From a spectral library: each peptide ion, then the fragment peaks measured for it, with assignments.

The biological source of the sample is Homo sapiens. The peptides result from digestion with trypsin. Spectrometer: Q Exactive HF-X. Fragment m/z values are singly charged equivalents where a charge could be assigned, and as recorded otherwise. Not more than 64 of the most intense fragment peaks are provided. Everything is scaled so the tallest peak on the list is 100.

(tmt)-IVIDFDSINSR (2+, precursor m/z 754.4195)
```
- 101.071 = 6
- 102.055 = 6
- 110.072 = 24
- 112.087 = 4 <imm. R-NH3>
- 115.087 = 3
- 120.081 = 21 <imm. F>
- 136.076 = 9
- 155.082 = 2
- 155.126 = 3
- 156.124 = 3
- 158.093 = 6 <y1-NH3>
- 159.092 = 7
- 169.098 = 3
- 169.134 = 2
- 173.129 = 4
- 173.150 = 6
- 175.119 = 20 <y1>
- 176.160 = 3
- 183.150 = 4
- 186.154 = 6
- 188.160 = 6
- 197.129 = 3
- 198.077 = 3
- 201.124 = 4
- 202.083 = 2
- 211.145 = 2
- 212.104 = 3
- 213.088 = 4
- 226.119 = 3
- 229.167 = 2
- 230.171 = 100 <intact tag>
- 245.125 = 3 <y2-NH3>
- 248.181 = 18
- 262.152 = 4 <y2>
- 263.103 = 3
- 298.139 = 4
- 307.166 = 3
- 313.245 = 3
- 315.260 = 17 <a1>
- 327.135 = 5
- 342.142 = 3
- 343.255 = 23 <b1>
- 359.168 = 6 <y3-NH3>
- 376.277 = 12
- 386.261 = 3
- 442.324 = 16 <b2>
- 473.330 = 5
- 555.408 = 6 <b3>
- 576.312 = 28 <y5>
- 616.388 = 4
- 670.435 = 12 <b4>
- 687.425 = 6
- 758.463 = 3
- 838.408 = 13 <y7>
- 932.532 = 8 <b6>
- 953.434 = 3 <y8>
- 1001.550 = 3 <b7-H2O>
- 1019.565 = 5 <b7>
- 1066.517 = 4 <y9>
- 1103.589 = 3
- 1165.588 = 8 <y10>
- 1332.686 = 2
- 1350.709 = 18
- 1507.832 = 18 <p>
```
Posterior probability: 99%

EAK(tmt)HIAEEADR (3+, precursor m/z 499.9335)
```
- 101.071 = 3
- 102.055 = 2 <a1>
- 103.724 = 2
- 110.072 = 100 <imm. H>
- 112.087 = 4 <imm. R-NH3>
- 115.087 = 5
- 119.492 = 3
- 122.071 = 5
- 123.014 = 2
- 138.066 = 2
- 144.820 = 3
- 155.082 = 3
- 158.093 = 7 <y1-NH3>
- 166.061 = 5
- 167.093 = 9
- 173.092 = 4 <a2>
- 175.120 = 43 <y1>
- 185.057 = 3
- 195.088 = 8
- 201.088 = 6 <b2>
- 213.967 = 3
- 214.985 = 7
- 214.993 = 32
- 223.156 = 5
- 226.120 = 2
- 230.078 = 8
- 230.171 = 32 <intact tag>
- 234.169 = 5
- 239.115 = 11
- 255.416 = 4
- 260.408 = 2
- 269.770 = 3
- 273.120 = 3 <y2-NH3>
- 321.883 = 3
- 334.209 = 19
- 339.202 = 7 <b4-H2O(2+)>
- 343.162 = 3
- 348.207 = 9 <b4(2+)>
- 361.184 = 3 <y3>
- 390.751 = 7
- 401.197 = 2
- 402.178 = 4
- 407.854 = 3
- 463.190 = 3
- 490.226 = 3 <y4>
- 530.350 = 5 <a3>
- 540.337 = 12 <b3-H2O>
- 551.712 = 3
- 558.346 = 11 <b3>
- 619.269 = 6 <y5>
- 649.400 = 38
- 665.297 = 5
- 690.307 = 36 <y6>
- 695.405 = 3 <b4>
- 802.350 = 4
- 803.392 = 8 <y7>
- 804.352 = 3
- 891.861 = 3
- 1459.592 = 3
- 1493.887 = 3
```
Posterior probability: 99%

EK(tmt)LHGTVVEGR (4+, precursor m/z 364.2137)
```
- 102.055 = 16 <a1>
- 110.072 = 100 <imm. H>
- 112.087 = 14 <imm. R-NH3>
- 113.071 = 7
- 115.087 = 10
- 116.071 = 18
- 120.081 = 7
- 136.076 = 5
- 157.126 = 5
- 158.093 = 40 <y1-NH3>
- 159.077 = 5 <int. GT>
- 161.998 = 20
- 169.061 = 5
- 172.090 = 6 <y3-H2O(2+)>
- 175.120 = 50 <y1>
- 180.148 = 19
- 195.088 = 9 <int. HG>
- 201.124 = 5 <int. TV>
- 215.071 = 9
- 215.114 = 11 <y2-NH3>
- 230.171 = 48 <intact tag>
- 232.141 = 58 <y2>
- 251.151 = 8 <int. LH>
- 278.126 = 7
- 314.722 = 5
- 326.147 = 9
- 343.174 = 24 <y3-H2O>
- 361.184 = 94 <y3>
- 376.277 = 14
- 386.261 = 6
- 417.246 = 6
- 425.264 = 10
- 460.251 = 14 <y4>
- 467.294 = 11
- 487.309 = 29 <b2>
- 504.244 = 7
- 554.388 = 5
- 572.399 = 8 <a3>
- 582.383 = 13 <b3-H2O>
- 600.393 = 27 <b3>
- 691.447 = 33
- 693.427 = 7
- 709.458 = 39 <a4>
- 719.443 = 10 <b4-H2O>
- 737.453 = 25 <b4>
- 766.479 = 15 <a5>
- 776.464 = 17 <b5-H2O>
- 794.474 = 45 <b5>
- 823.502 = 5
- 851.495 = 13
- 853.514 = 8
- 859.501 = 21
- 867.527 = 18 <a6>
- 877.511 = 67 <b6-H2O>
- 895.523 = 26 <b6>
- 933.512 = 5
- 935.520 = 6
- 936.584 = 10
- 948.584 = 8
- 966.596 = 7
- 976.580 = 11 <b7-H2O>
- 1090.637 = 47
- 1090.704 = 29
- 1090.794 = 6
```
Posterior probability: 99%

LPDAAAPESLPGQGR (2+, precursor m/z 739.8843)
```
- 110.071 = 2
- 112.087 = 2 <imm. R-NH3>
- 115.087 = 2
- 158.093 = 2 <y1-NH3>
- 169.098 = 3 <int. AP>
- 175.119 = 9 <y1>
- 183.150 = 10 <a2>
- 185.093 = 5 <int. PD-CO>
- 187.072 = 4 <int. DA>
- 199.108 = 3 <int. PE-CO>
- 209.165 = 4
- 211.145 = 5 <b2>
- 213.088 = 40 <int. PD>
- 214.119 = 3 <int. AAA>
- 227.103 = 6 <int. PE>
- 230.114 = 4
- 230.171 = 13
- 232.141 = 3 <y2>
- 237.160 = 2
- 258.109 = 8 <int. DAA>
- 283.141 = 9 <int. PGQ>
- 284.125 = 55 <int. PDA>
- 296.125 = 4 <int. PES-H2O>
- 308.161 = 4 <b3-H2O>
- 309.157 = 7
- 314.136 = 7 <int. PES>
- 326.169 = 25 <b3>
- 337.151 = 6
- 340.162 = 3 <int. PGQG>
- 352.186 = 3
- 355.162 = 39 <int. PDAA>
- 357.189 = 5
- 369.214 = 8 <a4>
- 381.178 = 3
- 397.209 = 10 <b4>
- 398.204 = 16
- 408.189 = 3
- 409.209 = 3
- 417.221 = 2 <y4>
- 423.225 = 6
- 426.199 = 16 <int. PDAAA>
- 427.220 = 2 <int. PESL>
- 440.251 = 13 <a5>
- 454.242 = 10
- 468.248 = 8 <b5>
- 479.240 = 2
- 480.221 = 4
- 494.261 = 4
- 497.248 = 19 <y5-NH3>
- 511.289 = 9 <a6>
- 514.274 = 30 <y5>
- 539.283 = 3 <b6>
- 627.359 = 5 <y6>
- 714.391 = 21 <y7>
- 785.418 = 2
- 786.420 = 2
- 843.435 = 6 <y8>
- 922.477 = 3 <y9-H2O>
- 923.462 = 4 <y9-NH3>
- 940.488 = 100 <y9>
- 1011.525 = 27 <y10>
- 1082.562 = 17 <y11>
- 1153.599 = 11 <y12>
- 1268.626 = 11 <y13>
```
Posterior probability: 99%